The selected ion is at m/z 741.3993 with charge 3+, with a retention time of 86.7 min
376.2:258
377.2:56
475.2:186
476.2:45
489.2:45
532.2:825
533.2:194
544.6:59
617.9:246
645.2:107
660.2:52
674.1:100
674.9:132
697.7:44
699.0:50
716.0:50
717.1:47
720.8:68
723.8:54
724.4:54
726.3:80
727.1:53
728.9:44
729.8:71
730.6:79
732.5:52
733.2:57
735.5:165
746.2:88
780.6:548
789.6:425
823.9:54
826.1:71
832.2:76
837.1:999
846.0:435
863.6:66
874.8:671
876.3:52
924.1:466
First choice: [+229.1629]-DSQHFENFLETIGVK[+229.1629] (near certain, 99%)
Modified residues: a TMT 6/10/11-plex tag on the N-terminus and a TMT 6/10/11-plex tag on K15
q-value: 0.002
Source protein: Cerebral cavernous malformations protein 2 homolog (Ccm2, Q8K2Y9)
Location: 370-384
Protein's organism: Mus musculus
Fragment ions:
376.2:258 "y1"
377.2:56 "y1 13C"
475.2:186 "y2"
476.2:45 "y2 13C"
489.2:45 "none"
532.2:825 "y3"
533.2:194 "y3 13C"
544.6:59 "none"
617.9:246 "b8 2+"
645.2:107 "y4"
660.2:52 "none"
674.1:100 "b9 2+"
674.9:132 "none"
697.7:44 "none"
699.0:50 "none"
716.0:50 "none"
717.1:47 "none"
720.8:68 "none"
723.8:54 "none"
724.4:54 "none"
726.3:80 "none"
727.1:53 "none"
728.9:44 "none"
729.8:71 "none"
730.6:79 "none"
732.5:52 "none"
733.2:57 "none"
735.5:165 "prec-H2O 3+"
746.2:88 "y5"
780.6:548 "none"
789.6:425 "b11 2+"
823.9:54 "none"
826.1:71 "none"
832.2:76 "none"
837.1:999 "none"
846.0:435 "b12 2+"
863.6:66 "none"
874.8:671 "b13 2+"
876.3:52 "none"
924.1:466 "b14 2+"

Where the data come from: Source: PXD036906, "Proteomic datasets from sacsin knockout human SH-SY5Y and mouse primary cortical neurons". The sample material stems from Mus musculus. Proteolysis was carried out with trypsin. Fragmentation method: CID. Fragment tolerance: 0.5 m/z.